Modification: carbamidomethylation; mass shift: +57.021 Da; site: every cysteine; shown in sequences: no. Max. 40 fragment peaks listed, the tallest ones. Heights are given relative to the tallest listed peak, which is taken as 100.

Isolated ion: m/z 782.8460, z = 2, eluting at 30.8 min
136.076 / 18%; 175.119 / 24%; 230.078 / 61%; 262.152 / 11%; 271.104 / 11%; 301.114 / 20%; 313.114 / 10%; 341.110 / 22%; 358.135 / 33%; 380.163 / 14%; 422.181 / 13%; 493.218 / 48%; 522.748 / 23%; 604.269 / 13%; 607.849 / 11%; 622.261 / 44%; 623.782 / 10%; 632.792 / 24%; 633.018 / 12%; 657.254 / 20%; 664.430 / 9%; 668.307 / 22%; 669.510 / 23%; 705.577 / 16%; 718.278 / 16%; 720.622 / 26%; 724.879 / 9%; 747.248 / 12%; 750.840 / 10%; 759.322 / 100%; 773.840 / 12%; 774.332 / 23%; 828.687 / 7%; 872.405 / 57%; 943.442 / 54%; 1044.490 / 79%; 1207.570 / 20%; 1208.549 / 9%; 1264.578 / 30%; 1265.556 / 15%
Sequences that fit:
#1 DNAGYTALHEACSR 99%
PTMs: only the fixed ones | Formula: C63H97N21O24S | Theoretical neutral mass: 1563.6736 Da | Intensity explained: 68% | Source protein: BCL-6 corepressor-like protein 1 (BCORL1, Q5H9F3) | Protein positions: 1527-1540 | Protein's organism: Homo sapiens | Measured neutral mass: 1563.677 Da | Residues whose order the peaks leave open: D1-N2, T6-A7
Peaks accounted for:
136.076 / 18% = imm. Y; 175.119 / 24% = y1; 230.078 / 61% = b2; 262.152 / 11% = y2; 271.104 / 11% = ?; 301.114 / 20% = b3; 313.114 / 10% = ?; 341.110 / 22% = b4-NH3; 358.135 / 33% = b4; 380.163 / 14% = ?; 422.181 / 13% = y3; 493.218 / 48% = y4; 522.748 / 23% = y9++; 604.269 / 13% = ?; 607.849 / 11% = ?; 622.261 / 44% = y5; 623.782 / 10% = y11-H2O++; 632.792 / 24% = y11++; 633.018 / 12% = ?; 657.254 / 20% = ?; 664.430 / 9% = ?; 668.307 / 22% = y12++; 669.510 / 23% = ?; 705.577 / 16% = ?; 718.278 / 16% = ?; 720.622 / 26% = ?; 724.879 / 9% = ?; 747.248 / 12% = ?; 750.840 / 10% = ?; 759.322 / 100% = y6; 773.840 / 12% = precursor-H2O++; 774.332 / 23% = precursor-NH3++; 828.687 / 7% = ?; 872.405 / 57% = y7; 943.442 / 54% = ?; 1044.490 / 79% = y9; 1207.570 / 20% = ?; 1208.549 / 9% = ?; 1264.578 / 30% = y11; 1265.556 / 15% = ?

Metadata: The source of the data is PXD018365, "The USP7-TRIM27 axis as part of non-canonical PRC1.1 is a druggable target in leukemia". Taxon: Homo sapiens. The study examines how the deubiquitinase USP7 and TRIM27 contribute to the non-canonical PRC1.1 Polycomb complex in leukemia cells. GFP-tagged Polycomb subunits or USP7 were pulled down from K562 nuclear extracts, and interactors were quantified label-free. Pull-downs compared USP7 inhibitor (P22077) treatment with DMSO vehicle. Sample details: strain: K562; genotype: expressing GFP-RING1B; treatment: vehicle (DMSO); extract: GFP-Trap pull-down. Proteolysis was carried out with trypsin. Acquisition: HCD on Q Exactive.